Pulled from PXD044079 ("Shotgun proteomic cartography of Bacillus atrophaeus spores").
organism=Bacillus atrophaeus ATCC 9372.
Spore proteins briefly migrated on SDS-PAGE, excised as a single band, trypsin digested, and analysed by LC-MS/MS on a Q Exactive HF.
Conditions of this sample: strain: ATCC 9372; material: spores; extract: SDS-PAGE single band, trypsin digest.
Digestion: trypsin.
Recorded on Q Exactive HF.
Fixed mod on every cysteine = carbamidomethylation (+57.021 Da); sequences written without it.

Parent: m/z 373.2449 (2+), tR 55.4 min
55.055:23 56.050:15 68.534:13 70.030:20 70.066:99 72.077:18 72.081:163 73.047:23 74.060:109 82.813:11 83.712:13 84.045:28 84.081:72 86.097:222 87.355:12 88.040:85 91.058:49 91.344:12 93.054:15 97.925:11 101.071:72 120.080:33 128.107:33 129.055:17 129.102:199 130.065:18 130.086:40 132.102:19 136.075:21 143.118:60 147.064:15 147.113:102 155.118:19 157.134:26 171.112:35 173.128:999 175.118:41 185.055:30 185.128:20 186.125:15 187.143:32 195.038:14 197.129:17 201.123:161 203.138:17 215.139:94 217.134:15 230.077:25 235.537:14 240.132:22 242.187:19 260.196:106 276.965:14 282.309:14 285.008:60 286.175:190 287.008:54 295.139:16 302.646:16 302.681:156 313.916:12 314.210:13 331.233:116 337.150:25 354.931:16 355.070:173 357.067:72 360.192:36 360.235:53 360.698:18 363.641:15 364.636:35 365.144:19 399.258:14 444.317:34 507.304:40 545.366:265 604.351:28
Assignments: y(1) at 147.113; y(2) at 260.196; y(3) at 331.233; y(4) at 444.317; y(5) at 545.366; b(2) at 201.123; y(1)-H2O at 129.102; y(1)-NH3 at 130.086; y(2)-H2O at 242.187; y(3)-NH3 at 314.210; a(1) at 74.060; a(2) at 173.128; int(LA-CO) at 157.134; int(LA) at 185.128; int(TL-CO) at 187.143; int(TL-H2O) at 197.129; int(TL) at 215.139; int(TLA) at 286.175; int(TLAL) at 399.258; imm V at 72.081; imm K-NH3 at 84.081; imm L/I at 86.097
Match: TVTLALK (prob. 0.99)
Intensity explained: 62%
Bonds covered: 5 of 6
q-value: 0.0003
Source protein: endopeptidase La (BATR1942_05310, A0ABM5LW87)
Location: 192-198
Species: Bacillus atrophaeus
Residues the ladder does not order: T1-V2